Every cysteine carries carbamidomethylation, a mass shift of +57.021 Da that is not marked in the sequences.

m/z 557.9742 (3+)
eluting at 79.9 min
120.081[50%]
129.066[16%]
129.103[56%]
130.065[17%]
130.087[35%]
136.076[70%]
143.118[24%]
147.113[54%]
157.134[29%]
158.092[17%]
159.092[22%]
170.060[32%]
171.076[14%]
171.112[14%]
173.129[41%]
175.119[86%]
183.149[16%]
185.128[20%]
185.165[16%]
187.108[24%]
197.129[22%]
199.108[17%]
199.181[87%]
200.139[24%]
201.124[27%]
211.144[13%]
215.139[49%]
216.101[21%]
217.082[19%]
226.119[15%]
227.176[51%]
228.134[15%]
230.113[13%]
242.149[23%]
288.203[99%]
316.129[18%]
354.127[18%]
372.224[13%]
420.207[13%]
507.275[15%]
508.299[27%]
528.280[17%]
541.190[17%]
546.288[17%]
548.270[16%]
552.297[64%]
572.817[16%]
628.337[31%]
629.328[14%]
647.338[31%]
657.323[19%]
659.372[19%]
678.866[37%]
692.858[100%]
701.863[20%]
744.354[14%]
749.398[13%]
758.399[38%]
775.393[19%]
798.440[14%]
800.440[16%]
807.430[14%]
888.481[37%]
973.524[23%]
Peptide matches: {"RLEEESLRLEEIR": "very strong, 99%"}
Chemical formula: C70H122N22O25
Theoretical neutral mass: 1670.8951 Da
Error: +3.4 ppm
Intensity explained: 35%
Backbone bonds with an ion: 10 of 12
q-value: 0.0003
From protein: Transthyretin-like family protein (ttr-14, Q22192)
Location: 252-264
Neutral mass: 1670.901 Da
Annotated peaks: y1-17 158.092, y1 175.119, y2 288.203, b8(2+) 507.275, y8(2+) 508.299, b4 528.280, y4 546.288, p-17(3+) 552.297, y9(2+) 572.817, b10(2+) 628.337, a5 629.328, b5 657.323, y5 659.372, b11(2+) 692.858, y11(2+) 701.863, b6 744.354, b12(2+) 749.398, y12(2+) 758.399, y6-17 798.440
Likely also present: LLLQVQDASK, charge 2, m/z 557.83; its peaks: y1 147.113, b2 227.176, y4 420.207, y5 548.270, y6 647.338, y7 775.393, y8 888.481

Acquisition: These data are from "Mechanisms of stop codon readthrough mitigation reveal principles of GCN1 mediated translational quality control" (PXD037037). Organisms in this study: Caenorhabditis elegans and Homo sapiens. Digestion: trypsin. The peptide ions were fragmented by HCD; the mass spectrometer was Q Exactive HF.